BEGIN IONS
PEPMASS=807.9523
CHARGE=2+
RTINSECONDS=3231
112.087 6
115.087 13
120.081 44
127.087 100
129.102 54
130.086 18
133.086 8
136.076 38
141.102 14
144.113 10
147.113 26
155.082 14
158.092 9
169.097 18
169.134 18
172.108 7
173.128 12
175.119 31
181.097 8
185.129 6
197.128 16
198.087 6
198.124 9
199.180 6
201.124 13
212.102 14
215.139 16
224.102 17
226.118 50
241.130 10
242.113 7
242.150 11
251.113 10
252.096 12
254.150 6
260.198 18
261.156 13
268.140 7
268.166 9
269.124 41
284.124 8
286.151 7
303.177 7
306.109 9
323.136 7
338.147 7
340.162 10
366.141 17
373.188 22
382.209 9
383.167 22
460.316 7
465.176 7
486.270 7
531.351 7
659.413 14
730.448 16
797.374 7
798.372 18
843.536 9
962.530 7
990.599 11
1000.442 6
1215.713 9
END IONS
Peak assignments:
- y1, 147.11
- y2, 260.20
- y4, 460.32
- y5, 531.35
- y7, 659.41
- y8, 730.45
- y9, 843.54
- y10, 990.60
- y12, 1215.71
- b2, 286.15
- y1-H2O, 129.10
- y1-NH3, 130.09
- b2-H2O, 268.14
- b2-NH3, 269.12
- b3-NH3, 383.17
- a1, 144.11
- internal-LAG, 242.15
- internal-NPQ, 340.16
- internal-PQF, 373.19
- internal-PQFL, 486.27
- immonium F, 120.08
Ranked matches:
1) K[Carbamyl]NNPQFLAGAASILK (moderate, 80%)
2) [Carbamyl]-KNNPQFLAGAASILK (very low, 10%)
Localization is not certain.

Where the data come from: Cleavage enzyme: trypsin. For these spectra the fragmentation method was HCD.